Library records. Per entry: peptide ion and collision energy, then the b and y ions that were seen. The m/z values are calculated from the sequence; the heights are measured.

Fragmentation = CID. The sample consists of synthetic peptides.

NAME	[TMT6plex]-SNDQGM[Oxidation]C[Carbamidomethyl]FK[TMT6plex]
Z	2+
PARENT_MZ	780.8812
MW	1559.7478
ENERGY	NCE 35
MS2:
317.202 ... 3 b1 / 376.276 ... 18 y1
431.245 ... 6 b2 / 508.249 ... 1 y6^2
523.344 ... 7 y2 / 546.272 ... 100 b3
622.784 ... 2 y8^2 / 674.331 ... 15 b4
683.375 ... 12 y3 / 731.352 ... 9 b5
830.410 ... 2 y4 / 878.388 ... 5 b6
887.432 ... 8 y5 / 1015.490 ... 41 y6
1038.418 ... 3 b7 / 1130.517 ... 2 y7
1185.487 ... 7 b8 / 1244.560 ... 2 y8

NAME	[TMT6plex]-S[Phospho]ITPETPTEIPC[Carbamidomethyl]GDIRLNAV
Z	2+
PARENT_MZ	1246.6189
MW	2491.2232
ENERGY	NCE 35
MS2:
397.169 ... 2 b1 / 572.352 ... 4 y5
611.300 ... 2 b3 / 685.436 ... 73 y6
777.901 ... 1 y14^2 / 800.462 ... 3 y7
837.396 ... 14 b5 / 857.484 ... 3 y8
938.443 ... 3 b6 / 941.472 ... 2 y17^2
991.996 ... 2 y18^2 / 1017.515 ... 5 y9
1038.997 ... 4 b16^2 / 1095.539 ... 6 b17^2
1114.567 ... 100 y10 / 1136.544 ... 1 b8
1152.561 ... 11 b18^2 / 1227.651 ... 21 y11
1265.586 ... 3 b9 / 1356.694 ... 5 y12
1378.670 ... 32 b10 / 1457.742 ... 2 y13
1554.794 ... 38 y14 / 1635.754 ... 1 b12
1655.842 ... 25 y15 / 1692.775 ... 2 b13
1784.885 ... 1 y16 / 1807.802 ... 12 b14
1881.938 ... 46 y17 / 1982.985 ... 8 y18

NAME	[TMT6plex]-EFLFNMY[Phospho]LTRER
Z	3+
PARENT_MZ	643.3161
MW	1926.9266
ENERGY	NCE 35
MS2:
230.635 ... 21 y3^2 / 281.159 ... 16 y4^2
304.162 ... 15 y2 / 337.701 ... 22 y5^2
359.213 ... 13 b1 / 459.216 ... 13 y6^2
460.263 ... 8 y3 / 506.281 ... 34 b2
524.736 ... 22 y7^2 / 561.310 ... 13 y4
581.757 ... 26 y8^2 / 619.365 ... 87 b3
655.292 ... 10 y9^2 / 674.394 ... 11 y5
711.834 ... 9 y10^2 / 766.434 ... 42 b4
785.368 ... 21 y11^2 / 812.893 ... 46 b10^2
877.415 ... 100 b11^2 / 880.477 ... 51 b5
917.424 ... 24 y6 / 1011.517 ... 14 b6
1048.465 ... 6 y7 / 1162.507 ... 5 y8
1254.547 ... 9 b7 / 1309.576 ... 2 y9
1367.631 ... 5 b8 / 1468.678 ... 1 b9

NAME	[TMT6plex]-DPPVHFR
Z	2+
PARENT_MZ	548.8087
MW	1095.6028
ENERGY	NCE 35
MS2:
175.119 ... 4 y1 / 322.187 ... 2 y2
345.197 ... 78 b1 / 376.714 ... 4 y6^2
388.219 ... 6 b5^2 / 442.250 ... 2 b2
459.246 ... 16 y3 / 461.753 ... 3 b6^2
539.303 ... 7 b3 / 638.371 ... 6 b4
655.367 ... 2 y5 / 752.420 ... 100 y6
775.430 ... 4 b5 / 922.498 ... 4 b6

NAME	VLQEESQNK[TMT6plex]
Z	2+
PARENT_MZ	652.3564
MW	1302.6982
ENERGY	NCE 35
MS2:
213.160 ... 6 b2 / 341.218 ... 18 b3
376.276 ... 65 y1 / 470.261 ... 18 b4
490.319 ... 100 y2 / 546.280 ... 53 y7^2
599.304 ... 59 b5 / 602.822 ... 18 y8^2
618.377 ... 47 y3 / 686.336 ... 12 b6
705.409 ... 100 y4 / 814.394 ... 29 b7
834.452 ... 47 y5 / 928.437 ... 24 b8
963.494 ... 47 y6 / 1091.553 ... 6 y7

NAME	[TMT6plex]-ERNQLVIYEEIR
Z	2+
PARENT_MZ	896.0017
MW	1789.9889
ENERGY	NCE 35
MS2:
288.203 ... 38 y2 / 359.213 ... 5 b1
417.246 ... 23 y3 / 485.288 ... 11 b6^2
515.314 ... 11 b2 / 541.830 ... 9 b7^2
546.288 ... 2 y4 / 623.361 ... 4 b8^2
629.357 ... 5 b3 / 687.883 ... 30 b9^2
709.352 ... 13 y5 / 716.899 ... 76 y11^2
752.404 ... 61 b10^2 / 757.415 ... 5 b4
808.946 ... 29 b11^2 / 822.436 ... 12 y6
870.500 ... 6 b5 / 921.504 ... 5 y7
969.568 ... 15 b6 / 1034.588 ... 6 y8
1082.652 ... 16 b7 / 1162.647 ... 12 y9
1245.715 ... 5 b8 / 1276.690 ... 16 y10
1374.758 ... 36 b9 / 1432.791 ... 2 y11
1503.800 ... 100 b10 / 1616.885 ... 25 b11

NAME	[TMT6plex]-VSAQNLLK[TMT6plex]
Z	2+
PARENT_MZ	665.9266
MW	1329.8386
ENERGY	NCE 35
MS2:
329.239 ... 35 b1 / 358.747 ... 5 y4^2
376.276 ... 73 y1 / 416.271 ... 22 b2
487.308 ... 21 b3 / 489.360 ... 48 y2
501.811 ... 2 y7^2 / 602.444 ... 46 y3
615.366 ... 34 b4 / 716.487 ... 29 y4
729.409 ... 30 b5 / 842.493 ... 41 b6
844.545 ... 28 y5 / 915.582 ... 23 y6
955.577 ... 57 b7 / 1002.615 ... 100 y7

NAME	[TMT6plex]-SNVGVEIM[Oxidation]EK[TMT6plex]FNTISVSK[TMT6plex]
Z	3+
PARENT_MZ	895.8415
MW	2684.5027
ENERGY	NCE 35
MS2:
463.308 ... 20 y2 / 649.408 ... 40 y4
686.403 ... 20 b5 / 741.458 ... 40 y9^2
762.492 ... 20 y5 / 815.446 ... 40 b6
863.540 ... 100 y6 / 879.497 ... 20 y11^2
962.516 ... 20 b13^2 / 977.583 ... 20 y7
1078.605 ... 20 y15^2

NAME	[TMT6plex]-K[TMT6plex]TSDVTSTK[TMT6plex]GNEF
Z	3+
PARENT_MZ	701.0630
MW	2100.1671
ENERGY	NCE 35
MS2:
388.258 ... 4 b3^2 / 445.771 ... 100 b4^2
466.193 ... 2 y4 / 495.305 ... 16 b5^2
545.829 ... 46 b6^2 / 587.428 ... 11 b1
589.345 ... 11 b7^2 / 606.327 ... 1 y9^2
639.869 ... 20 b8^2 / 663.841 ... 2 y10^2
688.476 ... 3 b2 / 818.498 ... 7 b9^2
823.451 ... 5 y5 / 847.009 ... 3 b10^2
890.535 ... 9 b4 / 904.030 ... 6 b11^2
924.499 ... 6 y6 / 989.603 ... 2 b5
1011.531 ... 13 y7 / 1090.651 ... 3 b6
1112.578 ... 7 y8 / 1211.647 ... 20 y9
1326.674 ... 1 y10

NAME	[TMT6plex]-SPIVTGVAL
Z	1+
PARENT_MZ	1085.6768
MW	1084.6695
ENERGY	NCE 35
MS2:
317.202 ... 3 b1 / 527.339 ... 22 b3
626.407 ... 39 b4 / 727.455 ... 27 b5
769.482 ... 9 y8 / 784.477 ... 50 b6
883.545 ... 100 b7 / 954.582 ... 78 b8

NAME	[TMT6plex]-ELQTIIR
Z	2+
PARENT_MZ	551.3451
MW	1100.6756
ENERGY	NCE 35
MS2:
175.119 ... 29 y1 / 288.203 ... 4 y2
359.213 ... 37 b1 / 401.287 ... 4 y3
472.297 ... 15 b2 / 502.335 ... 12 y4
600.355 ... 23 b3 / 630.393 ... 15 y5
701.403 ... 66 b4 / 743.477 ... 52 y6
814.487 ... 100 b5 / 927.571 ... 77 b6

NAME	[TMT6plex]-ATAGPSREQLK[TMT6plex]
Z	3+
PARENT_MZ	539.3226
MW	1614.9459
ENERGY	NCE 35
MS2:
188.642 ... 3 y1^2 / 301.207 ... 20 b1
373.734 ... 3 y4^2 / 376.276 ... 100 y1
402.255 ... 13 b2 / 435.753 ... 33 b7^2
451.785 ... 7 y5^2 / 473.292 ... 27 b3
489.360 ... 47 y2 / 495.301 ... 13 y6^2
500.275 ... 23 b8^2 / 564.304 ... 20 b9^2
572.338 ... 27 y8^2 / 607.856 ... 33 y9^2
617.418 ... 30 y3 / 620.846 ... 27 b10^2
627.366 ... 7 b5 / 658.380 ... 77 y10^2
714.398 ... 20 b6 / 746.461 ... 30 y4